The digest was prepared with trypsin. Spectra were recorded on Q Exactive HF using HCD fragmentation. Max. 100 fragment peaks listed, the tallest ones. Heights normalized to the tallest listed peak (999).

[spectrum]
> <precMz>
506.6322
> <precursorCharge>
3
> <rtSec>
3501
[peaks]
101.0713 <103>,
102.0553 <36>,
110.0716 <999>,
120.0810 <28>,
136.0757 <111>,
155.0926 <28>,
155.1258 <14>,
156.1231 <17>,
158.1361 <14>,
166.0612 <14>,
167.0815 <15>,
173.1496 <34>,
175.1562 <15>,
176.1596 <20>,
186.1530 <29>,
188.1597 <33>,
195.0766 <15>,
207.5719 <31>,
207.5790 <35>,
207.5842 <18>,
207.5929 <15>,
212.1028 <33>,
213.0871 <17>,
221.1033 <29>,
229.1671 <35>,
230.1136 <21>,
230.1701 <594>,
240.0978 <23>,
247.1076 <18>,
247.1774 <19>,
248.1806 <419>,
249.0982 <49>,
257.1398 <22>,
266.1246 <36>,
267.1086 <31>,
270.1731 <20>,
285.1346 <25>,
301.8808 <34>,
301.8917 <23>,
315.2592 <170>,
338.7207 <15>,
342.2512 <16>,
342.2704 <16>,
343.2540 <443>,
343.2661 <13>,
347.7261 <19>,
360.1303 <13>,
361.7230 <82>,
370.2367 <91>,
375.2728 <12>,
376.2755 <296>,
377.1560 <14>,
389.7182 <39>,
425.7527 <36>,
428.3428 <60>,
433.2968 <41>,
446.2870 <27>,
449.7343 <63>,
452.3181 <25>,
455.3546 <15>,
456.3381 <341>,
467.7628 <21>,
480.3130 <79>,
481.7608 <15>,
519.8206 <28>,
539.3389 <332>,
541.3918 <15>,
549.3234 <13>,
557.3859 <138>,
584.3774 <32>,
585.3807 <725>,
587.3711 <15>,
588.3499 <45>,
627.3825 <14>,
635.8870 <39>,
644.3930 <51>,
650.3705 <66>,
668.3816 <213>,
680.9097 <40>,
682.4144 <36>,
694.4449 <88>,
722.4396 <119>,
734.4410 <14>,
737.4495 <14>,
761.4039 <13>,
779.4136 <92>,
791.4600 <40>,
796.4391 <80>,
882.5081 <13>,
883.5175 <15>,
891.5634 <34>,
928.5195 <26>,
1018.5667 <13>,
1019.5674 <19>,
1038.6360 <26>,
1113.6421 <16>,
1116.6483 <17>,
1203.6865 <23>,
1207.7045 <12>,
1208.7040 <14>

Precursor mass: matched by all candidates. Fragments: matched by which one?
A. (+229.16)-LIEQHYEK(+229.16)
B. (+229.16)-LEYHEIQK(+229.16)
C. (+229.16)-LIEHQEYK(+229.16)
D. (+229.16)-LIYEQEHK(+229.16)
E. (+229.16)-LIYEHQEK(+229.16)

Which one? C, (+229.16)-LIEHQEYK(+229.16). Series b and y, matched ions: 6 for A, 3 for B, 11 for C, 3 for D and 3 for E.

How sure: 0.99
Marked peaks:
- 376.28: y1
- 539.34: y2
- 270.17: y2++
- 668.38: y3
- 796.44: y4
- 343.25: b1
- 456.34: b2
- 585.38: b3
- 722.44: b4
- 361.72: b4++
- 425.75: b5++
- 650.37: y3-H2O
- 779.41: y4-NH3
- 389.72: y4-H2O++
- 481.76: b6-NH3++
- 315.26: a1
- 428.34: a2
- 557.39: a3
- 694.44: a4
- 249.10: internal-EH-H2O
- 266.12: internal-HQ
- 267.11: internal-EH
- 101.07: immonium Q
- 102.06: immonium E
- 110.07: immonium H
- 136.08: immonium Y
- 230.17: intact tag